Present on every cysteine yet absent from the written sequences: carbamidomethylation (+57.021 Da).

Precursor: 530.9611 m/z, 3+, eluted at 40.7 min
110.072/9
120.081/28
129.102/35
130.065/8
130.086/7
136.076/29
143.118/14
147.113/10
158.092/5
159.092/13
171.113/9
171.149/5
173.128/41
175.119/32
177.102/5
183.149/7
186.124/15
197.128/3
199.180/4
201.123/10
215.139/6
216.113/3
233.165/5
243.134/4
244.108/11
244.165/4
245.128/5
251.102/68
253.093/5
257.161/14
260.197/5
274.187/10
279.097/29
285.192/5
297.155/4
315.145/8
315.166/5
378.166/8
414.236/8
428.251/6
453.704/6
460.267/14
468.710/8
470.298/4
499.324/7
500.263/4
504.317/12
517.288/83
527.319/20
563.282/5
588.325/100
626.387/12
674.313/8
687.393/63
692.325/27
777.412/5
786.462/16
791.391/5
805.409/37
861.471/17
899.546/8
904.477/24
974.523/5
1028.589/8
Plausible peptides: {"DYVGKEIVVAGWVR": "high, 99%"}
Modifications: none | Elemental formula: C74H115N19O20 | Monoisotopic mass: 1589.8566 Da | Error: +3.1 ppm | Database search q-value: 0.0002 | Protein: Asparagine--tRNA ligase (asnS, A3DBI2) | Organism: Acetivibrio thermocellus | Neutral mass: 1589.861 Da
Matched peaks:
- y5, 588.325
- y4, 517.288
- a2, 251.102
- y6, 687.393
- b7, 805.409
- y1, 175.119
- b2, 279.097
- Y immonium, 136.076
- b6, 692.325
- b8, 904.477
- y7, 786.462
- internal GK, 186.124
- internal VA-28, 143.118
- y3, 460.267
- y2-17, 257.161
- W immonium, 159.092
- internal GW, 244.108
- y2, 274.187
- internal VA, 171.113
- y8, 899.546
- internal VGKE, 414.236
- internal AGW, 315.145
- b6-18, 674.313
- y9, 1028.589
- b3, 378.166
- internal GKEI, 428.251
- internal EI-28, 215.139
- internal VGK, 285.192
- b5, 563.282
- a7, 777.412
- internal GKE, 315.166
- y1-17, 158.092
- internal GKE-18, 297.155
- internal KEIV, 470.298
- internal EI, 243.134
- y4-17, 500.263
- internal GW-28, 216.113

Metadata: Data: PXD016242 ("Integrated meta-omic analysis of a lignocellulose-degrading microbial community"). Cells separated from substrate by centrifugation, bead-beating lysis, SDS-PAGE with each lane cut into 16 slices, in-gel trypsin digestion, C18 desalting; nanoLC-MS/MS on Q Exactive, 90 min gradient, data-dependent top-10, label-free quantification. Sample details: organism: SEM1b microbial consortium (Ruminiclostridium thermocellum, Coprothermobacter proteolyticus, Methanothermobacter thermautotrophicus and others); material: cells from culture; medium: spruce cellulose medium; time: 23 h. For digestion, trypsin was used. Measured on Q Exactive (HCD).